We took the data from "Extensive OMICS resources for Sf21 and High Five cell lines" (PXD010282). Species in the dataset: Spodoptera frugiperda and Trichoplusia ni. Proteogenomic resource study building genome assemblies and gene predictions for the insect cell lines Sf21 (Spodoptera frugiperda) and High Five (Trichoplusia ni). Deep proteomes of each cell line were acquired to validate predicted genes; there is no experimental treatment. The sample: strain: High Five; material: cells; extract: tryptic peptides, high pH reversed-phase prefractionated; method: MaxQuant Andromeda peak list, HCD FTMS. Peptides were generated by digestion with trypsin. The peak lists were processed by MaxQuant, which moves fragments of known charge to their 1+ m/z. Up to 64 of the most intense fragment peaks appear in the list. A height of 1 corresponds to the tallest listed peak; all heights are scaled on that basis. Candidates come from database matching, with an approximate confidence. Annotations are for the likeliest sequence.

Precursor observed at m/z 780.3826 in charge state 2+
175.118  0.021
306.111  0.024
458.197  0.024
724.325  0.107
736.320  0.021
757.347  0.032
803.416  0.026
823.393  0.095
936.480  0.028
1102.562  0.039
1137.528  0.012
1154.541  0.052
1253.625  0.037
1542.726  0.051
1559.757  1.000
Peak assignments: y1 +R = 175.118, y6 = 803.416, y9 +ALD = 1102.562, b4 = 458.197, b7 +ALD = 757.347, precursor = 1559.757
Top candidate: RDADALDNWITNR
Conf.: very likely
Calculated monoisotopic mass: 1558.7488 Da
Precursor error: +1.2 ppm
Explained intensity: 73%
Measured neutral mass: 1558.751 Da